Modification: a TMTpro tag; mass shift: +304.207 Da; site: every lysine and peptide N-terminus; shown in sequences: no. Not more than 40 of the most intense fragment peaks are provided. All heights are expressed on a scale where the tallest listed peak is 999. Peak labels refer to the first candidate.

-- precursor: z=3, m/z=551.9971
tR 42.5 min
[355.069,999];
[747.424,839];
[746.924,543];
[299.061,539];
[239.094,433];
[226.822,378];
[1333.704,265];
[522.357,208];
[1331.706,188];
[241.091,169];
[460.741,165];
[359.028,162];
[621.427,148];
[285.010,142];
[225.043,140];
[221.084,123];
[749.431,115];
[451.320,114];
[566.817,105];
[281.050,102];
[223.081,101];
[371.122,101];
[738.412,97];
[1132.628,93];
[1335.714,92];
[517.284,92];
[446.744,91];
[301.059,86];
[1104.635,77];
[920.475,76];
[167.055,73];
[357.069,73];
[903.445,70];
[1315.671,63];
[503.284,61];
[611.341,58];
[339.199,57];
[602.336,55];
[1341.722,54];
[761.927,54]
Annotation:
m/z 522.357: y2
m/z 460.741: b5++
m/z 621.427: y3
m/z 451.320: y1
m/z 566.817: b7++
m/z 1132.628: b7
m/z 517.284: b6++
m/z 1104.635: a7
m/z 920.475: b5
m/z 903.445: b5-NH3
m/z 339.199: b3++
m/z 602.336: b8++
Candidates:
* TRDNEIVAK | confident
Share of listed intensity explained: 17%
Bond coverage: 5 of 8
Precursor neutral mass: 1652.969 Da
Order taken from the database: T1-D3, N4-E5

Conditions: The protease used was trypsin. Spectrometer: Orbitrap Fusion Lumos.